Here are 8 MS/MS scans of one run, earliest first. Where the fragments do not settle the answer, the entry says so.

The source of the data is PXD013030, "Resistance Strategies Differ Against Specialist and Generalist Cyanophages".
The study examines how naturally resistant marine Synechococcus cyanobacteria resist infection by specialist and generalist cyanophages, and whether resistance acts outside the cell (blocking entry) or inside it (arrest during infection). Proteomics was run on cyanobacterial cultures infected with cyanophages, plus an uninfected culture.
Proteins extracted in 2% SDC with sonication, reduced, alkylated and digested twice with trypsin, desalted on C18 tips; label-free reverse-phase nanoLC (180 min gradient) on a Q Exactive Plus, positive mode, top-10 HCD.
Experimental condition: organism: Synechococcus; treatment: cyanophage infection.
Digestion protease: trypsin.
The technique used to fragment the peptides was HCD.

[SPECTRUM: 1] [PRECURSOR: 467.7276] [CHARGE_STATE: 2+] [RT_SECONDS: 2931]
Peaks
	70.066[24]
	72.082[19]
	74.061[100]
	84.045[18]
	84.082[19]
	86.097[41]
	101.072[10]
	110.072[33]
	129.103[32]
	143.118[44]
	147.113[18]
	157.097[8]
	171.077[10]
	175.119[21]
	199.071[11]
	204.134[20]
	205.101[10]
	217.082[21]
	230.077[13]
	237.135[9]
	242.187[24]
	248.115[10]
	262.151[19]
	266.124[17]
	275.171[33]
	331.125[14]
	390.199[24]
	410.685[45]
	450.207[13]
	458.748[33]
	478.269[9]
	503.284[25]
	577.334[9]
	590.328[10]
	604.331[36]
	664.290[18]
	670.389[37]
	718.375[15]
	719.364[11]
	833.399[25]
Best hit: TN(deam)NTLDAGK, 98%
Matched intensity: 49% | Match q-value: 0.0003 | Observed mass: 933.441 Da
Peaks accounted for:
ion	m/z
a1	74.061
Imm-K-NH3	84.082
Imm-L/I	86.097
y1-H2O	129.103
y1	147.113
b2-H2O	199.071
y2	204.134
b2	217.082
int. N(deam)N	230.077
y3	275.171
b3	331.125
y4	390.199
y5	503.284
y6	604.331
y7	718.375
y8	833.399

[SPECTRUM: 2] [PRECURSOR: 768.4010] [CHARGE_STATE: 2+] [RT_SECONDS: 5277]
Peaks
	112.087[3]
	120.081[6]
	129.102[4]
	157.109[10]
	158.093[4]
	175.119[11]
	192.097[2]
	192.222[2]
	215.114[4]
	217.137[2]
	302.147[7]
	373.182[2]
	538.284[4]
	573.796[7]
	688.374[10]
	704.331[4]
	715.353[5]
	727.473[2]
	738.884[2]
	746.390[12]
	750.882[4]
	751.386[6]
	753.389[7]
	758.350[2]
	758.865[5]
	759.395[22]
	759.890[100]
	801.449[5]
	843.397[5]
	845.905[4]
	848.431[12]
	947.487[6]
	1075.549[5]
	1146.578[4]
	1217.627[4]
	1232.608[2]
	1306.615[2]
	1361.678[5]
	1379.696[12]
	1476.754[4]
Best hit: RFLSNTEVQAASGR, 99%
Matched intensity: 76% | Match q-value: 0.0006 | Observed mass: 1534.787 Da | Peptide ends: one end was not made by the enzyme
Peaks accounted for:
ion	m/z
Imm-R-NH3	112.087
Imm-F	120.081
y1-H2O	157.109
y1-NH3	158.093
y1	175.119
y2-NH3	215.114
y3-NH3	302.147
y4-NH3	373.182
b9++	538.284
b10++	573.796
y7	688.374
precursor-H2O++	759.395
precursor-NH3++	759.890
b7	848.431
b8	947.487
b9	1075.549
b10	1146.578
b11	1217.627
y12	1232.608
b13	1361.678
y13	1379.696

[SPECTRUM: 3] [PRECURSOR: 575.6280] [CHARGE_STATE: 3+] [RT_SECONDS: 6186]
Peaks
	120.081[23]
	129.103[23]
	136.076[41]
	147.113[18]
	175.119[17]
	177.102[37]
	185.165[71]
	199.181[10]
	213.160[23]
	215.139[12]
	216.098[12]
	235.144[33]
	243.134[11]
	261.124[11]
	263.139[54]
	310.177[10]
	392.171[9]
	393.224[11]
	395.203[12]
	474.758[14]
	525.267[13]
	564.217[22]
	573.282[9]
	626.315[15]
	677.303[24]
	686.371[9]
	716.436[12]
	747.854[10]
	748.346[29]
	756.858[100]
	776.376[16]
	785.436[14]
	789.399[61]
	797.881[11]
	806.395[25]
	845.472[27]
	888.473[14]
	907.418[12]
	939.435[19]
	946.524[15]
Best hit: LVFRPGDANETSGAYK, 90%
Matched intensity: 55% | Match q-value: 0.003 | Observed mass: 1723.862 Da | Peptide ends: one end was not made by the enzyme
Peaks accounted for:
ion	m/z
Imm-F	120.081
y1-H2O	129.103
Imm-Y	136.076
y1	147.113
a2	185.165
b2	213.160
int. SGA	216.098
y5++	263.139
y2	310.177
b7++	393.224
y5	525.267
y6	626.315
y14-H2O++	747.854
y14-NH3++	748.346
y14++	756.858
b7	785.436
y15-NH3++	797.881
y15++	806.395

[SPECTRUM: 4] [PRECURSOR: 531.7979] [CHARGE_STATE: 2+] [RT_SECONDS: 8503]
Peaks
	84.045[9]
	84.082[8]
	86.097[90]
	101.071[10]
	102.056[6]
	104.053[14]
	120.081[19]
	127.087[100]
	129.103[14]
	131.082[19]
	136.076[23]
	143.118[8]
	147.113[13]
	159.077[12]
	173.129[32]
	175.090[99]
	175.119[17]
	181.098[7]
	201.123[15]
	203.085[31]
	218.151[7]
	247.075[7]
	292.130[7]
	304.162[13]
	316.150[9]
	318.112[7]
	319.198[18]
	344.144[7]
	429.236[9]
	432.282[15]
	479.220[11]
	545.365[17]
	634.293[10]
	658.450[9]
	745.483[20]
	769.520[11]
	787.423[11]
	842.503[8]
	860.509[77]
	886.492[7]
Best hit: AMDSLLLTAK, 99%
Matched intensity: 59% | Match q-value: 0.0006 | Observed mass: 1061.581 Da | Peptide ends: one end was not made by the enzyme
Peaks accounted for:
ion	m/z
Imm-K-NH3	84.082
Imm-L/I	86.097
Imm-M	104.053
y1-H2O	129.103
y1	147.113
a2	175.090
y2-NH3	201.123
b2	203.085
y2	218.151
int. MD	247.075
int. DSL	316.150
b3	318.112
y3	319.198
int. DSLL	429.236
y4	432.282
y5	545.365
y6	658.450
y7	745.483
y8-H2O	842.503
y8	860.509

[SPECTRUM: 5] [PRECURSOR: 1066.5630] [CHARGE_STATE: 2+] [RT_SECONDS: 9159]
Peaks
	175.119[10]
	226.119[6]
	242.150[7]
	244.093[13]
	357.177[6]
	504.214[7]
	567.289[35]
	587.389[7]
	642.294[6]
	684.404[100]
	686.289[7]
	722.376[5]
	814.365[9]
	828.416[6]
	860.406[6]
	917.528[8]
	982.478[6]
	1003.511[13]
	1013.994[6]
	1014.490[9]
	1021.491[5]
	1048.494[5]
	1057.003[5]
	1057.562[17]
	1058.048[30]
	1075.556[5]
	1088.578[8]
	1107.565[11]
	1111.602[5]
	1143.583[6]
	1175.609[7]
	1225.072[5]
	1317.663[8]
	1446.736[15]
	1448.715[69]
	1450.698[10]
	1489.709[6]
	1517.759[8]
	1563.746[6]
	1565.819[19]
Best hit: RLLVSN(deam)GLNSPGQLDSASFR, 60%
Observed mass: 2131.111 Da
Peaks accounted for:
ion	m/z
y1	175.119
int. QL	242.150
int. QLD	357.177
y5	567.289
b6	684.404
precursor-H2O++	1057.562
precursor-NH3++	1058.048
y14	1448.715
y15	1563.746
b15	1565.819

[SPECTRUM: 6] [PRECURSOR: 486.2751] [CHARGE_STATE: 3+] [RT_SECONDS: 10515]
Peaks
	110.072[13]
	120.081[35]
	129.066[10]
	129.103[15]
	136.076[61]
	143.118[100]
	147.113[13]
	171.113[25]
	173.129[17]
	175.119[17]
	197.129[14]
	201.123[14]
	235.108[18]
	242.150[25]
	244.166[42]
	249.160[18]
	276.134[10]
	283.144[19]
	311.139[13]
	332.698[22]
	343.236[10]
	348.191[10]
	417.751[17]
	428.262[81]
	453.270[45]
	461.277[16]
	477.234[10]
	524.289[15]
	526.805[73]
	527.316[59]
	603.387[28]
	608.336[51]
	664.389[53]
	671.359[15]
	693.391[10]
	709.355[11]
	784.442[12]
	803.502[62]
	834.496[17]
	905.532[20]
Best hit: AGLYFAGIHVPVGR, 99%
Matched intensity: 66% | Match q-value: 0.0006 | Observed mass: 1455.803 Da | Peptide ends: one end was not made by the enzyme
Peaks accounted for:
ion	m/z
Imm-H	110.072
Imm-F	120.081
b2	129.066
Imm-Y	136.076
int. GL-CO	143.118
int. GL	171.113
y1	175.119
int. VP	197.129
b3	242.150
int. FAG	276.134
int. YF-CO	283.144
int. YF	311.139
y6++	332.698
y8++	417.751
y4	428.262
y9++	453.270
y10++	526.805
y11++	608.336
y6	664.389
y13++	693.391
y8	834.496
y9	905.532

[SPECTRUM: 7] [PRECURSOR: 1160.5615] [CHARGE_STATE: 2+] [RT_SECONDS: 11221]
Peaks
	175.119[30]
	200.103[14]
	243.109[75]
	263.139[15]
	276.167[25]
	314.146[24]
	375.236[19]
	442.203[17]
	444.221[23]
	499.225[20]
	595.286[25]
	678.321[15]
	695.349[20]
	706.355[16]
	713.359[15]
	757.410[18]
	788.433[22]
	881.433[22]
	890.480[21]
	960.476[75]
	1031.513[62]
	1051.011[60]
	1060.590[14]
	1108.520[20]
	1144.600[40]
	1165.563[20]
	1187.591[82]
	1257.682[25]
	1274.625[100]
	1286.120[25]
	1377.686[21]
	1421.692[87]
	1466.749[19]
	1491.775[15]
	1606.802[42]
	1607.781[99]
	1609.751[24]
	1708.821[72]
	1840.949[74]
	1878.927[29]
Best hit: (cam)-GQAQGLTWFSPDEEQTLVTR, 45%
Observed mass: 2319.108 Da
Peaks accounted for:
ion	m/z
y1	175.119
int. QA	200.103
b2	243.109
y2	276.167
b3	314.146
y3	375.236
b4	442.203
b5	499.225
b6-NH3	595.286
b7-H2O	695.349
b7	713.359
b8-H2O	881.433
y10	1187.591
y11	1274.625
y12	1421.692
y13	1607.781
y14	1708.821
y16	1878.927

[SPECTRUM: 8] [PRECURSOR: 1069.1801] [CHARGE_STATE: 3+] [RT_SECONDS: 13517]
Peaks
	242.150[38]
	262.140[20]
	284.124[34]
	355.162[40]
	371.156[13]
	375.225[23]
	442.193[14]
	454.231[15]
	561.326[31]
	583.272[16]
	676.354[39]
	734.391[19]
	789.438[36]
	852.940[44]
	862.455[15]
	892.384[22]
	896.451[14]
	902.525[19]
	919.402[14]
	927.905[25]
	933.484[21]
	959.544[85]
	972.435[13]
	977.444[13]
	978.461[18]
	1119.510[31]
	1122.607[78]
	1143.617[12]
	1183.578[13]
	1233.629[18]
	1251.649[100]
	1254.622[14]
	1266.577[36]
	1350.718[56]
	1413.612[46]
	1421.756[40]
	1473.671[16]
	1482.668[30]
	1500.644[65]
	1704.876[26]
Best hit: IQQDTDRDFFM(ox)SPGEAVEYGLIDSVIDK isolated at M+1, 99%
Matched intensity: 86% | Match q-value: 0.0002 | Observed mass: 3204.518 Da (M+1 peak)
Peaks accounted for:
ion	m/z
b2	242.150
y2	262.140
int. PGE	284.124
int. PGEA	355.162
int. SPGE	371.156
y3	375.225
int. PGEAV	454.231
y5	561.326
int. PGEAVE	583.272
y6	676.354
y7	789.438
y16++	852.940
b15++	892.384
y17++	896.451
y8	902.525
b16++	927.905
y9	959.544
b8	972.435
b17++	977.444
b9	1119.510
y10	1122.607
y11-H2O	1233.629
y11	1251.649
b10	1266.577
y12	1350.718
b11	1413.612
y13	1421.756
y26-NH3++	1473.671
b12	1500.644
y16	1704.876